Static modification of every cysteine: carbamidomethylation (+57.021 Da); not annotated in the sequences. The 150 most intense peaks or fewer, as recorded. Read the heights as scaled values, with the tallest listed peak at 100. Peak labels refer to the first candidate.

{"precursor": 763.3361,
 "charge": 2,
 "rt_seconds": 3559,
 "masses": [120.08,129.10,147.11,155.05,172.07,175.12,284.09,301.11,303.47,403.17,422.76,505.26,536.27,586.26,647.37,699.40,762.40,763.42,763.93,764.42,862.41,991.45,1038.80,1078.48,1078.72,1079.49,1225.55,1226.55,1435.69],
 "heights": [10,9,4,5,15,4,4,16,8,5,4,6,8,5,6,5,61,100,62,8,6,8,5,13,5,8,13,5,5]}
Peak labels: 147.11 [y1] | 505.26 [y4] | 862.41 [y7] | 991.45 [y8] | 1078.48 [y9] | 1225.55 [y10] | 172.07 [b2] | 301.11 [b3] | 129.10 [y1-H2O] | 155.05 [b2-NH3] | 284.09 [b3-NH3] | 120.08 [imm F] | 1079.49 [y9 M+1] | 1226.55 [y10 M+1]
Proposed peptide: NGEFSEEDIEQTK (0.99)
Bond coverage: 7 of 12; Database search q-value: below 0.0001; Protein: Metalloprotease (BATR1942_06230, A0ABM5LWT2); Species: Bacillus atrophaeus; Order not fixed by the main ion series: N1-G2, E7-I9, E10-T12

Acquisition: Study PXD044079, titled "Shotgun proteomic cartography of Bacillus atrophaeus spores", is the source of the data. The specimen is from Bacillus atrophaeus ATCC 9372. The sample: strain: ATCC 9372; material: spores; extract: SDS-PAGE single band, trypsin digest. The protein sample was treated with trypsin for digestion. Instrument for these spectra: Q Exactive HF.